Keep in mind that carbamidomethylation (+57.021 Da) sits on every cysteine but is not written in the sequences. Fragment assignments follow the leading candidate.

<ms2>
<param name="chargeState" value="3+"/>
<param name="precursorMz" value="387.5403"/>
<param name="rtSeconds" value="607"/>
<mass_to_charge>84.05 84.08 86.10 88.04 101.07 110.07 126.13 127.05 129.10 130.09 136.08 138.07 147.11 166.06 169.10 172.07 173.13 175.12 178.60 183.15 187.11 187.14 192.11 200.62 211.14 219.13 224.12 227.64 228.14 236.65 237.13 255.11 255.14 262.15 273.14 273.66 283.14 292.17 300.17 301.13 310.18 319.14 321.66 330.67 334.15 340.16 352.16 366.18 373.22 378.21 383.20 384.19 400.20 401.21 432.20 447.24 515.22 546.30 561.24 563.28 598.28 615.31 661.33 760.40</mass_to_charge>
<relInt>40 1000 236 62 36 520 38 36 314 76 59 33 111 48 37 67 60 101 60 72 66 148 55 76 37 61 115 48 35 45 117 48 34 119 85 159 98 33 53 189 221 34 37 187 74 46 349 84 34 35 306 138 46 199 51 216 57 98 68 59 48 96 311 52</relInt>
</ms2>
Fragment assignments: 147.11 = y1+; 310.18 = y2+; 447.24 = y3+; 224.12 = y3++; 546.30 = y4+; 273.66 = y4++; 661.33 = y5+; 760.40 = y6+; 300.17 = b3+; 401.21 = b4+; 615.31 = b6+; 129.10 = y1-H2O+; 130.09 = y1-NH3+; 292.17 = y2-H2O+; 169.10 = b2-NH3+; 283.14 = b3-NH3+; 383.20 = b4-H2O+; 384.19 = b4-NH3+; 192.11 = b4-H2O++; 598.28 = b6-NH3+; 373.22 = a4+; 352.16 = internal DVH; 400.20 = internal VHY; 515.22 = internal DVHY; 84.08 = immonium K-NH3; 88.04 = immonium D; 110.07 = immonium H; 136.08 = immonium Y
Best hit: KGNTVDVHYK - 99%
Mods: none
Molecular formula: C51H81N15O16
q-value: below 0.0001
Protein match: Cyclase/dehydrase (MXAN_4454, Q1D3Z8)
Organism: Myxococcus xanthus
Precursor neutral mass: 1159.599 Da

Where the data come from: Sample source (organism): Myxococcus xanthus DK 1622. Sample details: strain: DK1622 derivative. Protease for the digest: trypsin. Spectra were acquired on Q Exactive.